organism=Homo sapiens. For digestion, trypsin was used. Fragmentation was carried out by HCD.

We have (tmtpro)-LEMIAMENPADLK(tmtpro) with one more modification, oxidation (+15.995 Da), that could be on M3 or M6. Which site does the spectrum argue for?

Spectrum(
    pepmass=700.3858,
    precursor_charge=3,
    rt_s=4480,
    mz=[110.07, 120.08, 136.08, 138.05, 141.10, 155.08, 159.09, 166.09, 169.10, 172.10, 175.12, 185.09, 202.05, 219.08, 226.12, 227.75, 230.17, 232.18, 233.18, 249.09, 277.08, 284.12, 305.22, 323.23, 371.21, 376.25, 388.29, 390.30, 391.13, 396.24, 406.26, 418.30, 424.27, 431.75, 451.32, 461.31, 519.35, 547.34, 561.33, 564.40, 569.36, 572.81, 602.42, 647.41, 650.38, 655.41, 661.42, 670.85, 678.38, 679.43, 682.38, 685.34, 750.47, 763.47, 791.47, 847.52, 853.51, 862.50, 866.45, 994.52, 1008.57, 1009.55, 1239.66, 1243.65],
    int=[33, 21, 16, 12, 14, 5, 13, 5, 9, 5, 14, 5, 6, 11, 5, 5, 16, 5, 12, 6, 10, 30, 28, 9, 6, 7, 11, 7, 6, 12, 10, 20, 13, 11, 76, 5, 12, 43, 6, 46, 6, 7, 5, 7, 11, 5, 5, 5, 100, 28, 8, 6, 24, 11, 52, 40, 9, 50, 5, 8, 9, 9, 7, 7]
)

M6 is the modified position, so the peptide reads (tmtpro)-LEMIAM(ox)ENPADLK(tmtpro). When tested against b3 at 678.38, b4 at 791.47 and b5 at 862.50, the placement at M6 holds and the placement at M3 does not.

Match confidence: 99%
Peak annotations: 141.10 internal PA-CO, 169.10 internal PA, 219.08 internal AM(ox), 277.08 internal M(ox)E, 284.12 internal PAD, 305.22 cleaved tag, 390.30 a1, 391.13 internal M(ox)EN, 418.30 b1, 424.27 y5(2+), 451.32 y1, 519.35 a2, 547.34 b2, 564.40 y2, 650.38 a3, 661.42 y3-H2O, 678.38 b3, 679.43 y3, 750.47 y4, 763.47 a4, 791.47 b4, 847.52 y5, 862.50 b5, 1009.55 b6